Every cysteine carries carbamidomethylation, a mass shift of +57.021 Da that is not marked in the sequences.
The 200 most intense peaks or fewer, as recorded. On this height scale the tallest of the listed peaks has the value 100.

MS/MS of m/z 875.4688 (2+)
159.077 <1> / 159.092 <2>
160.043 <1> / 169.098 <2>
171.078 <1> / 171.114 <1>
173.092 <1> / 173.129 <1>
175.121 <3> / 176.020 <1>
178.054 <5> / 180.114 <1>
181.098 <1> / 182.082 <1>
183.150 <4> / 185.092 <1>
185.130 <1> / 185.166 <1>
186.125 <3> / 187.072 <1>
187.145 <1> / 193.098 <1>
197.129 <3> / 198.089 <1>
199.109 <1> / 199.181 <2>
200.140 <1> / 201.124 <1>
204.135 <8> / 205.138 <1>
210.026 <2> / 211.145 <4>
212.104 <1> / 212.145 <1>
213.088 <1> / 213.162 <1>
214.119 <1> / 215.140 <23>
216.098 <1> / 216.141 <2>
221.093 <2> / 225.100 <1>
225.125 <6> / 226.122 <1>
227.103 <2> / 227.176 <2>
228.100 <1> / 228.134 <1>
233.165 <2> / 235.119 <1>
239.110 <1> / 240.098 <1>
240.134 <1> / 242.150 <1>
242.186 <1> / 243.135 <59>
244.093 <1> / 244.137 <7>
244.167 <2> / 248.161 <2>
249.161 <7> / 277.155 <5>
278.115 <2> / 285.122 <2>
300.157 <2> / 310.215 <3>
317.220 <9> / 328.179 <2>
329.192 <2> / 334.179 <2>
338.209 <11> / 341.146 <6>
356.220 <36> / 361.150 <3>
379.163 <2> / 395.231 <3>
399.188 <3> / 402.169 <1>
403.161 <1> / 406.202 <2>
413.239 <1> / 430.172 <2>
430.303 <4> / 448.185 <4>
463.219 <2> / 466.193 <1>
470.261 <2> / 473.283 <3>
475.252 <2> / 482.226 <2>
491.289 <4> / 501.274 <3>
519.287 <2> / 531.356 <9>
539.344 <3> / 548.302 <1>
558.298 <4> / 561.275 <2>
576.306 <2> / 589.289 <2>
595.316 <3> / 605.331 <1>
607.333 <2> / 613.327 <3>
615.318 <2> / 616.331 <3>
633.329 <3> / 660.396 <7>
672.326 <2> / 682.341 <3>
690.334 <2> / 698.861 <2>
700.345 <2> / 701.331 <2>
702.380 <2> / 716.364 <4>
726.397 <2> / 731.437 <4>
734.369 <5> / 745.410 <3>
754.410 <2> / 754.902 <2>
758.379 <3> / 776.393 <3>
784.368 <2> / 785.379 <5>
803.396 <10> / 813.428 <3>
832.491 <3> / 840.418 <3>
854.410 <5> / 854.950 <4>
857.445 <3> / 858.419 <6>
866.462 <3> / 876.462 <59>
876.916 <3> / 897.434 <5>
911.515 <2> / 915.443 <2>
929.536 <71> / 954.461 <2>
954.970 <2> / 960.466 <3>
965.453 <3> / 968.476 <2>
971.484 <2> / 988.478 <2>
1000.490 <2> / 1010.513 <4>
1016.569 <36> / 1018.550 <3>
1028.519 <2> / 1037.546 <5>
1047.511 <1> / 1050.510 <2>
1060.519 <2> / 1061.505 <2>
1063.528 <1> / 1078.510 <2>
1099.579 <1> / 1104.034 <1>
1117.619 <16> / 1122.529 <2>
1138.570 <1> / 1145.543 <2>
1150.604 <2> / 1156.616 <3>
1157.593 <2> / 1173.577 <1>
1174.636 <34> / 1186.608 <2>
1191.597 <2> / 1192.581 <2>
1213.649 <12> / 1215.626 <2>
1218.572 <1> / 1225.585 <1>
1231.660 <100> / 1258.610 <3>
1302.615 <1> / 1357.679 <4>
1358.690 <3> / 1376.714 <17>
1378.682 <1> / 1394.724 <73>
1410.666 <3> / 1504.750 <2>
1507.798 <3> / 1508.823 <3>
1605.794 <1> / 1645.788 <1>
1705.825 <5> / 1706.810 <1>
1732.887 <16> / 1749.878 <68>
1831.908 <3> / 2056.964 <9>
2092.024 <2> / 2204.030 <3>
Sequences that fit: unassigned

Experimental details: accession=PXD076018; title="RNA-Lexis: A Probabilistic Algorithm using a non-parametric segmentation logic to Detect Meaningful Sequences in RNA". Biological source: Homo sapiens. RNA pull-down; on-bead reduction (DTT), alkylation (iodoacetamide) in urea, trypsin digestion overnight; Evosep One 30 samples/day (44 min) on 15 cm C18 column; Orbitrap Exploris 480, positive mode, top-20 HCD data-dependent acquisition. Enzyme: trypsin. MS instrument: Orbitrap Exploris 480. These are deconvoluted peaks, so an ion of higher charge, the precursor included, can appear at its 1+ m/z.